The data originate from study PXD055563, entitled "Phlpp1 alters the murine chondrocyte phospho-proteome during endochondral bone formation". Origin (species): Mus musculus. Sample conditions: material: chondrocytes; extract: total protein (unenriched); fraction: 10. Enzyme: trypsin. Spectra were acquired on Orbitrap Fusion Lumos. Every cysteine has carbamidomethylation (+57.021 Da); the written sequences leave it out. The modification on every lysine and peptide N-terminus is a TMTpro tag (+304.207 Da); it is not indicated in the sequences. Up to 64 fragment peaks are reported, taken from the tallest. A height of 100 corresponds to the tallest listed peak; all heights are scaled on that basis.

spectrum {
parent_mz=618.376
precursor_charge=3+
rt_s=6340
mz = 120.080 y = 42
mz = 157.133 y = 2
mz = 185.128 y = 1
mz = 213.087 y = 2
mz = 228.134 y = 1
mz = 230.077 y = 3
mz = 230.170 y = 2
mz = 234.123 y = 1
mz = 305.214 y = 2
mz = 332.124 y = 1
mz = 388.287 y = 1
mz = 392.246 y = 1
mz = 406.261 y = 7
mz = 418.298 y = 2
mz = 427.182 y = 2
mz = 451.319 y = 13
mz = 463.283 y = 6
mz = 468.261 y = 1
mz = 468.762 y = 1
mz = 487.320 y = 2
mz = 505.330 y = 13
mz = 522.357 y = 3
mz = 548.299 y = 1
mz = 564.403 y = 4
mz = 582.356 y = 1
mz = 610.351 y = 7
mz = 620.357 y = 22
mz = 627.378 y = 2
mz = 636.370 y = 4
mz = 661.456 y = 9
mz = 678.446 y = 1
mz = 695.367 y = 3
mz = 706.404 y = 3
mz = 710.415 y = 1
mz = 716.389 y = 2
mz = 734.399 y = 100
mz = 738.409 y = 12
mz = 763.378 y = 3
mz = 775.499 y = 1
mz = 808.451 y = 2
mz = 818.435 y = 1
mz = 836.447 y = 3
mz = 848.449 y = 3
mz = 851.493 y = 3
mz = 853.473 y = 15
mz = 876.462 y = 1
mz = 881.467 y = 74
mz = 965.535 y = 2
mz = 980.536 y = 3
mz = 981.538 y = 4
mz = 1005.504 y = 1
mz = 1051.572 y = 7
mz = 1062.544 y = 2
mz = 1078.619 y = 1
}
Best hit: SAFQINLNPLK 0.99
Mods: only the fixed ones
Chemical formula: C73[13C]14H143N17[15N]4O22
Theoretical neutral mass: 1852.1068 Da
Intensity explained: 26%
Bond coverage: 10 of 10
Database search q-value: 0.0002
Neutral mass: 1852.106 Da
Order taken from the database: none
Peak annotations: 451.32 [y1 +K], 564.40 [y2 +L], 661.46 [y3 +P], 775.50 [y4 +N], 392.25 [b1 +S], 463.28 [b2 +A], 610.35 [b3 +F], 738.41 [b4 +Q], 851.49 [b5 +I], 965.54 [b6 +N], 1078.62 [b7 +L], 582.36 [a3], 710.42 [a4], 120.08 [imm. F], 305.21 [whole tag]